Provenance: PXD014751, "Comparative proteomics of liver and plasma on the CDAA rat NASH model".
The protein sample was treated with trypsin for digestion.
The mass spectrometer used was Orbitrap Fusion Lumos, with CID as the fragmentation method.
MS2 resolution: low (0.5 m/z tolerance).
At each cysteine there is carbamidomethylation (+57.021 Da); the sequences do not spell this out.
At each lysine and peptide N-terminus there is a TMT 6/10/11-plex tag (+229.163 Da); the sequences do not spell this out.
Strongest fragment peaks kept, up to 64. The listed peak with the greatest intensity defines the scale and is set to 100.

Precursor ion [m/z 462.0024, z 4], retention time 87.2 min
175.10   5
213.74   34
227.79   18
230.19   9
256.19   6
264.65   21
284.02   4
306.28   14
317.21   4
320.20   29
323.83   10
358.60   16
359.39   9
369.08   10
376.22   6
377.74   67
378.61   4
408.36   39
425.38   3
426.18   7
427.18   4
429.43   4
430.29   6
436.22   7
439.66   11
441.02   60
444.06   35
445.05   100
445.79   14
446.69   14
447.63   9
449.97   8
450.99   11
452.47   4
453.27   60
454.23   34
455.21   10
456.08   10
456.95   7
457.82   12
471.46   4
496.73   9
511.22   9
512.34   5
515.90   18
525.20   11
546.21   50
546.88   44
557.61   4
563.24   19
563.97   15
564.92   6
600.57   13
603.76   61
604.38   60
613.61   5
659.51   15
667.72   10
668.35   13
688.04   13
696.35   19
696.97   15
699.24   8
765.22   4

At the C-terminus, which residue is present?
R, that is, arginine.

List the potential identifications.
SHGQDYLVGNRLTR, probability 99%

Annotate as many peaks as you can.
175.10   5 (y1)
213.74   34 (n/a)
227.79   18 (b2^2+)
230.19   9 (n/a)
256.19   6 (b3^2+)
264.65   21 (n/a)
284.02   4 (n/a)
306.28   14 (n/a)
317.21   4 (b1)
320.20   29 (b4^2+)
323.83   10 (n/a)
358.60   16 (n/a)
359.39   9 (n/a)
369.08   10 (n/a)
376.22   6 (n/a)
377.74   67 (b5^2+)
378.61   4 (n/a)
408.36   39 (y7^2+)
425.38   3 (n/a)
426.18   7 (a2)
427.18   4 (n/a)
429.43   4 (n/a)
430.29   6 (n/a)
436.22   7 (b2-H2O)
439.66   11 (n/a)
441.02   60 (n/a)
444.06   35 (n/a)
445.05   100 (n/a)
445.79   14 (y11^3+)
446.69   14 (n/a)
447.63   9 (n/a)
449.97   8 (n/a)
450.99   11 (n/a)
452.47   4 (n/a)
453.27   60 (n/a)
454.23   34 (n/a)
455.21   10 (n/a)
456.08   10 (n/a)
456.95   7 (n/a)
457.82   12 (prec-H2O^4+)
471.46   4 (n/a)
496.73   9 (n/a)
511.22   9 (b3)
512.34   5 (n/a)
515.90   18 (b7^2+)
525.20   11 (n/a)
546.21   50 (y9^2+)
546.88   44 (n/a)
557.61   4 (n/a)
563.24   19 (n/a)
563.97   15 (n/a)
564.92   6 (n/a)
600.57   13 (n/a)
603.76   61 (y10^2+)
604.38   60 (n/a)
613.61   5 (n/a)
659.51   15 (y5)
667.72   10 (n/a)
668.35   13 (y11^2+)
688.04   13 (n/a)
696.35   19 (y12^2+)
696.97   15 (n/a)
699.24   8 (n/a)
765.22   4 (y13^2+)

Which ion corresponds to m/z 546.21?
The ion y9^2+ accounts for m/z 546.21: the last 9 residues (YLVGNRLTR), charge 2+.

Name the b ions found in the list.
b1, b2, b3, b4, b5 and b7.

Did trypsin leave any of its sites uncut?
1 in total, after R11.

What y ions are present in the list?
y1, y5, y7, y9, y10, y11, y12 and y13.